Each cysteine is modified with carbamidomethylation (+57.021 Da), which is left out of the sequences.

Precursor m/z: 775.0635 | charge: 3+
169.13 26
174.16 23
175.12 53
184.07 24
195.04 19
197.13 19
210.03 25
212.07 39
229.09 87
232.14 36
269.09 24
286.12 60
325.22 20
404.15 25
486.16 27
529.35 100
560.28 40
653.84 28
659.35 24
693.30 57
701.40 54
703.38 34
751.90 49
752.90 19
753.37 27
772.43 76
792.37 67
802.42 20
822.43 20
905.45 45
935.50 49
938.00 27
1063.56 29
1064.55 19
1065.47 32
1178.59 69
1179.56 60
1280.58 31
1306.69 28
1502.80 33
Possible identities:
1) NNGYAISTPVKDQYAGDGIAIR | very strong
Chemical formula: C101H159N29O34
Precursor error: +3.5 ppm
Share of listed intensity explained: 60%
Bonds covered: 14 of 21
Precursor neutral mass: 2322.169 Da
Residues whose order the peaks leave open: A5-S7, G16-D17, G18-I21
Peaks accounted for: 169.13 PV-CO internal, 175.12 y1, 197.13 PV internal, 212.07 b2-NH3, 229.09 b2, 269.09 b3-NH3, 286.12 b3, 325.22 PVK internal, 529.35 y5, 653.84 y12++, 701.40 y7, 703.38 y13++, 751.90 y14++, 772.43 y8, 802.42 y15++, 935.50 y9, 938.00 y18++, 1063.56 y10, 1178.59 y11, 1306.69 y12, 1502.80 y14

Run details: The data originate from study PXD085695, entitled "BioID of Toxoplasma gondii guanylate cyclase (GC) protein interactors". organism=Toxoplasma gondii RH. The study looks for proteins that interact with the Toxoplasma gondii guanylate cyclase (GC) complex using BioID proximity labeling. Tachyzoites expressing endogenously tagged GC-BirA-3HA and parental untagged tachyzoites were labeled with biotin, and biotinylated proteins were captured on streptavidin beads and identified by LC-MS/MS, with two biological replicates per line. Sample details: strain: RH; material: tachyzoites (purified from human foreskin fibroblasts); treatment: biotin 160 µM; time: 18 h; medium: D10 medium on human foreskin fibroblasts; extract: streptavidin pull-down of biotinylated proteins, on-bead trypsin digest. Enzyme used for proteolysis: trypsin. Instrument: Q Exactive.